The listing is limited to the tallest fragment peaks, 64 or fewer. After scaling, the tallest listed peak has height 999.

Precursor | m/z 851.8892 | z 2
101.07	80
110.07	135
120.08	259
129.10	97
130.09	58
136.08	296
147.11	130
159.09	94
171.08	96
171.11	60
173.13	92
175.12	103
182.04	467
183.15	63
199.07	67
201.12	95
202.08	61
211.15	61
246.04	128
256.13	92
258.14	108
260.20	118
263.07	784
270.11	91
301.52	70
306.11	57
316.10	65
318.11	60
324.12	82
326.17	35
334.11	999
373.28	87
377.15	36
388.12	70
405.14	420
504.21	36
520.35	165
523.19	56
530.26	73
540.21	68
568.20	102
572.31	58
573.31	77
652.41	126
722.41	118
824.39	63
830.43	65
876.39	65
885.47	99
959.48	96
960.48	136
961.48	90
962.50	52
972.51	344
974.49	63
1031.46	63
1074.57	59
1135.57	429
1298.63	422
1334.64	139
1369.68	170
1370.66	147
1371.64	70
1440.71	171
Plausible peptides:
1. DM(ox)AAYYSYSDFLLK 0.99
Mods: oxidation on M2
Mass error: +2.5 ppm
Backbone bonds with an ion: 11 of 13
Taxon: Gallus gallus
Residues the ladder does not order: D1-M2, S9-D10
Peaks accounted for: 120.08 (immonium F), 129.10 (y1-18), 130.09 (y1-17), 136.08 (immonium Y), 147.11 (y1), 199.07 (b2-64), 260.20 (y2), 263.07 (b2), 270.11 (b3-64), 306.11 (a3), 316.10 (b3-18), 334.11 (b3), 373.28 (y3), 377.15 (a4), 405.14 (b4), 504.21 (b5-64), 520.35 (y4), 540.21 (a5), 568.20 (b5), 722.41 (y6), 885.47 (y7), 972.51 (y8), 1135.57 (y9), 1298.63 (y10), 1369.68 (y11), 1440.71 (y12)

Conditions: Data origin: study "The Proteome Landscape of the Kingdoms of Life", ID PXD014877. Recorded for this sample: organism: Gallus gallus; fraction: high-pH fraction 7. Proteolysis was carried out with trypsin. Instrument: Q Exactive; fragmentation: HCD.